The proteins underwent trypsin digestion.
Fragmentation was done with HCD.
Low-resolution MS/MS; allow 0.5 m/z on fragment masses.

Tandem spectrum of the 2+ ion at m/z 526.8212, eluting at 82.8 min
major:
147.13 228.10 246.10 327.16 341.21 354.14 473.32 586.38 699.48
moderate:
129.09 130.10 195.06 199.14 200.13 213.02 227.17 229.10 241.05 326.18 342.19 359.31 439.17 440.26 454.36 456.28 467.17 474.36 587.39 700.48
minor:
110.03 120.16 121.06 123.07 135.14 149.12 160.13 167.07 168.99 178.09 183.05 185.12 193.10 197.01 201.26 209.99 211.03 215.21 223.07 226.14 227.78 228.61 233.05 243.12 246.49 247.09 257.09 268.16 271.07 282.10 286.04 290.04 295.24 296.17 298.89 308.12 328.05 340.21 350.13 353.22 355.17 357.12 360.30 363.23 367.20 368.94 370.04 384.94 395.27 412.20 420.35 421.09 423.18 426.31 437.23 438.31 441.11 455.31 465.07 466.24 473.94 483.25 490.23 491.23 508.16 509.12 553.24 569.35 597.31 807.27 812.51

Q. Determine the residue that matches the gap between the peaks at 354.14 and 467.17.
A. Gap of 113.03 observed, consistent with residue mass 113.08 for leucine or isoleucine (L/I).

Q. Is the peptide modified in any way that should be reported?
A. Yes. Present: cyclisation to pyroglutamate on the N-terminus.

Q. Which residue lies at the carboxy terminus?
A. It is lysine (K).

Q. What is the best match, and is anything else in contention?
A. (-17.03)-QELLINLVK
How sure: almost certain, 99%
Also possible: n/a

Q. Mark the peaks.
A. 129.09 (y1-H2O+), 130.10 (y1-NH3+), 147.13 (y1+), 213.02 (a2+), 223.07 (b2-H2O+), 228.10 (y2-H2O+), 241.05 (b2+), 246.10 (y2+), 326.18 (a3+), 341.21 (y3-H2O+), 354.14 (b3+), 355.17 (b3+ iso1), 359.31 (y3+), 360.30 (y3+ iso1), 456.28 (y4-NH3+), 467.17 (b4+), 473.32 (y4+), 569.35 (y5-NH3+), 586.38 (y5+), 587.39 (y5+ iso1), 699.48 (y6+), 700.48 (y6+ iso1), 812.51 (y7+)

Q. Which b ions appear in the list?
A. b2, b3 and b4.

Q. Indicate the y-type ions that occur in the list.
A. y1, y2, y3, y4, y5, y6 and y7.

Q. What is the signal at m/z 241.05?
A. It is b2+ at m/z 241.05: the first 2 residues (QE), charge 1+.

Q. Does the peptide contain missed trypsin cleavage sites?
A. Missed sites: 0.